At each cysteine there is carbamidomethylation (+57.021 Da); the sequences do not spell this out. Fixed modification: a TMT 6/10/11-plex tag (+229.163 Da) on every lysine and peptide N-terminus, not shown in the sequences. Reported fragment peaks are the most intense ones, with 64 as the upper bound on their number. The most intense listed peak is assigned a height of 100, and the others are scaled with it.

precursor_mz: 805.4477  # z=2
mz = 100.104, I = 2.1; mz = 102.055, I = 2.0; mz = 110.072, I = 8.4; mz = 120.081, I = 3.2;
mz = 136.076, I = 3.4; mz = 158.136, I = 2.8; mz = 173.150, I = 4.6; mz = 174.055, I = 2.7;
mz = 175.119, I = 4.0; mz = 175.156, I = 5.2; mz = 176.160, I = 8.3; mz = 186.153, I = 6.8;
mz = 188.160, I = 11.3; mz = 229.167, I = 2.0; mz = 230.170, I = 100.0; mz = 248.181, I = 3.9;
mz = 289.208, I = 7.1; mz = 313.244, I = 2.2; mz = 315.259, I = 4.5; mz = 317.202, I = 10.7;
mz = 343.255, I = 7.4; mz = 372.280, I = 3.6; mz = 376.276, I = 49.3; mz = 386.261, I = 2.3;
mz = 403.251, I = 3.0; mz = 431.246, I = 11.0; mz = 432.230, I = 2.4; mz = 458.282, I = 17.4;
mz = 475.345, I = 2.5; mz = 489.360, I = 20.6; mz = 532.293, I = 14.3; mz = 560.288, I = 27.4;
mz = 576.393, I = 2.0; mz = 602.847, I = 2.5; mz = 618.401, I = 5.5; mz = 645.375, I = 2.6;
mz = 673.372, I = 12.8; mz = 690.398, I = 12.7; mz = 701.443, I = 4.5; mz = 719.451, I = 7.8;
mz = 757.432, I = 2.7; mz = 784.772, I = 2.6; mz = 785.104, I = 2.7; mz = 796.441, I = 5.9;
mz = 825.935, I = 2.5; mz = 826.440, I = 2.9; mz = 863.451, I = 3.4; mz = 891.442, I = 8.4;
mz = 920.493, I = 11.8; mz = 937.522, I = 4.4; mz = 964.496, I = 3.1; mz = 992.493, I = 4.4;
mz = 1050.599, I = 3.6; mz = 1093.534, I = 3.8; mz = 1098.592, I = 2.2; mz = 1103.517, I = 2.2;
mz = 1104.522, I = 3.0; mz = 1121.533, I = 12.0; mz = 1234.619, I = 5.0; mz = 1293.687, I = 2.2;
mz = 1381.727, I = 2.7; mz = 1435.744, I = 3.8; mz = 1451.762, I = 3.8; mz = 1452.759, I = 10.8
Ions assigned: tag ion 230.170, y1 376.276, b3 560.288, y2 489.360, a3 532.293, b4 673.372, b7 1121.533, y5-17 920.493, b2 431.246, b1 317.202, b5 891.442, y4 719.451, a1 289.208, p-18^2 796.441, y3 618.401, b8 1234.619, y4-18 701.443, y5 937.522, b6 992.493, a7 1093.534, y6 1050.599, a5 863.451, a6 964.496, a2 403.251, b7-18+i 1104.522, a4 645.375, y8 1293.687, b7-18 1103.517, immonium E 102.055
Proposed sequence: SNELW[+31.9898]TEIK
Posterior probability: 90%
Mods: dioxidation on W5
Formula: C66[13C]8H118N14[15N]2O23
Calculated mass: 1608.8765 Da
Precursor mass error: +2.7 ppm
Share of listed intensity explained: 68%
Observed mass: 1608.881 Da
Order not fixed by the main ion series: none

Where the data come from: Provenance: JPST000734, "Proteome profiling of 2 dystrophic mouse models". Sample origin: Mus musculus. Sample conditions: strain: C57BL/6 background; material: tibialis anterior muscle; health: mixed: healthy and Duchenne muscular dystrophy models; multiplexed genotypes: wild type, mdx, mdx52 (3 mice each); fraction: IEF fraction 49. The enzyme used for digestion was trypsin. Spectra were recorded on Q Exactive using HCD fragmentation.